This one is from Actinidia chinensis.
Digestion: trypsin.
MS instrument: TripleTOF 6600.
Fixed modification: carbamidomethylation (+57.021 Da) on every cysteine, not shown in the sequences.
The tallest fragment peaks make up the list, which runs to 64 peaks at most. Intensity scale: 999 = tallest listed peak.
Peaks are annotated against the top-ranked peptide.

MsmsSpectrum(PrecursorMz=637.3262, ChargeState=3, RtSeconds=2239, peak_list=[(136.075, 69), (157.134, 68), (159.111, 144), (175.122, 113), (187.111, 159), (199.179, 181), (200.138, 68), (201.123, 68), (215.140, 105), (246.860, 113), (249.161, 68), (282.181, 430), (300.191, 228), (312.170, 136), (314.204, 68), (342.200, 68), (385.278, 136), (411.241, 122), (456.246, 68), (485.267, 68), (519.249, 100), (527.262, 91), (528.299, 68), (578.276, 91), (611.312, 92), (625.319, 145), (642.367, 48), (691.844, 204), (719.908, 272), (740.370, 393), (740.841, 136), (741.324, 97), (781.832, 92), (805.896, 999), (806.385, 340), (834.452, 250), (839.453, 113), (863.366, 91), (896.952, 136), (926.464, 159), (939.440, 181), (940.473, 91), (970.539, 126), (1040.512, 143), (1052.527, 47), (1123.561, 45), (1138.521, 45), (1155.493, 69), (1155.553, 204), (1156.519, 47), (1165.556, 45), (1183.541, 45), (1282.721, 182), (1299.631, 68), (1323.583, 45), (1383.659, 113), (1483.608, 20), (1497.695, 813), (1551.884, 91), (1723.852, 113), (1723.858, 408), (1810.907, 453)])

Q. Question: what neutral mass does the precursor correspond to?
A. From (m/z − 1.00728) × 3 we get 1908.957 Da.

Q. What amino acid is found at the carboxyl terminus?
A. That is arginine (R).

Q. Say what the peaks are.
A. 175.122 -> y1+ | 411.241 -> y3+ | 740.370 -> y6+ | 839.453 -> y7+ | 926.464 -> y8+ | 1040.512 -> y9+ | 1155.553 -> y10+ | 578.276 -> y10++ | 691.844 -> y12++ | 1497.695 -> y13+ | 805.896 -> y14++ | 1723.858 -> y15+ | 1810.907 -> y16+ | 187.111 -> b2+ | 300.191 -> b3+ | 528.299 -> b5+ | 1299.631 -> b12+ | 1138.521 -> y10-NH3+ | 740.841 -> y13-NH3++ | 896.952 -> y16-H2O++ | 282.181 -> b3-H2O+ | 625.319 -> b6-NH3+ | 159.111 -> a2+ | 201.123 -> internal SI | 342.200 -> internal IID | 456.246 -> internal IIDN

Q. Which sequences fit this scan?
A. VSIIDNLDNSVEEAVHR, probability 99%

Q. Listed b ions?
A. b2, b3, b5 and b12.